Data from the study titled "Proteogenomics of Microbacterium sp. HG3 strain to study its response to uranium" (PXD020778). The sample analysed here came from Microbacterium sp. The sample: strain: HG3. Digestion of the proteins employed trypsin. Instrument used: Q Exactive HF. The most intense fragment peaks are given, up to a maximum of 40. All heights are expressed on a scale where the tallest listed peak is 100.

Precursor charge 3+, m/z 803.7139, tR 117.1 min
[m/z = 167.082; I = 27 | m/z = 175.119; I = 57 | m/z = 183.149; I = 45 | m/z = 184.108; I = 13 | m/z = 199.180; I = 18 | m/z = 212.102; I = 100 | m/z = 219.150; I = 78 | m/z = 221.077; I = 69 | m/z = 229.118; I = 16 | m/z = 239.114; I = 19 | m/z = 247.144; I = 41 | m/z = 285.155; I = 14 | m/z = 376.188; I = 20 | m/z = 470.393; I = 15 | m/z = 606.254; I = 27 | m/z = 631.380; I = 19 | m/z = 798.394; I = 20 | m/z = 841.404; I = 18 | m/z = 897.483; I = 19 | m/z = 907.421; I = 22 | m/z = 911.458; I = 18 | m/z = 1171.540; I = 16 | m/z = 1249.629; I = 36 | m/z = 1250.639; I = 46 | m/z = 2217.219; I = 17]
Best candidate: FVELAGSSGEVEGLEWLHTFSD
Certainty: 60%
Other contenders: none found
Measured neutral mass: 2408.120 Da
Ion assignments:
* 219.150 = a_2
* 221.077 = y_2
* 247.144 = b_2
* 606.254 = y_5
* 376.188 = b_3